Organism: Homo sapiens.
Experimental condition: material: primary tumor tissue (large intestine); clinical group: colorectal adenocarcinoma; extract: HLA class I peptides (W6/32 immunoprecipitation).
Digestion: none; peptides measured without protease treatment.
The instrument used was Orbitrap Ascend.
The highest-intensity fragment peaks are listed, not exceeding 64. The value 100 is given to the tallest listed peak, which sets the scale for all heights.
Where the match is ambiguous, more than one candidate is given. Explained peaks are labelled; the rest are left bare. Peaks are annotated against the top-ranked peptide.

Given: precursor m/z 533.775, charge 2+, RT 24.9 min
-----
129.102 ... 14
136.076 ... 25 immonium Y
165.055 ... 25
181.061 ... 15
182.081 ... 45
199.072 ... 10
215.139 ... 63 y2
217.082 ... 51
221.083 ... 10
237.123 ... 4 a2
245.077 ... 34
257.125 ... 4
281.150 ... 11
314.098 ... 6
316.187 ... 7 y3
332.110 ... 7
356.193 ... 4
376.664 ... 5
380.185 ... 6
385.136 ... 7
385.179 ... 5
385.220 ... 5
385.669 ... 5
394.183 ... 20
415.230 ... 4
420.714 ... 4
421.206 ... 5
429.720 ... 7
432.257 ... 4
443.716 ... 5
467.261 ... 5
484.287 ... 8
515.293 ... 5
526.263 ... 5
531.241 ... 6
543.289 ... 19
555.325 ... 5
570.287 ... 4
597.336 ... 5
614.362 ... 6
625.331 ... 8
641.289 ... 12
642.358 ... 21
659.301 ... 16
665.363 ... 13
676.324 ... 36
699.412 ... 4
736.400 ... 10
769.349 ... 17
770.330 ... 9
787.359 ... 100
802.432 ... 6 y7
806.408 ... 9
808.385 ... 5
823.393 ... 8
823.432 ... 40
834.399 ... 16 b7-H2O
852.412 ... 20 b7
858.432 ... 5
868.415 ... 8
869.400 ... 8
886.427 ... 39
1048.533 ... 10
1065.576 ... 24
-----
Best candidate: YTKETQTPV
Posterior probability: 90%
Mods: none
Chemical formula: C47H75N11O17
Bond coverage: 3 of 8
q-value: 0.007
Order taken from the database: Y1-T2, K3-Q6, P8-V9
Probable co-eluting peptide: DESAKQQVY, 2+, precursor 534.25. Ions: y1 182.081, b2 245.077, y2 281.150, b3 332.110, b5 531.241, b6 659.301, y5 665.363, y6 736.400, b7 787.359, y7 823.432, b8 886.427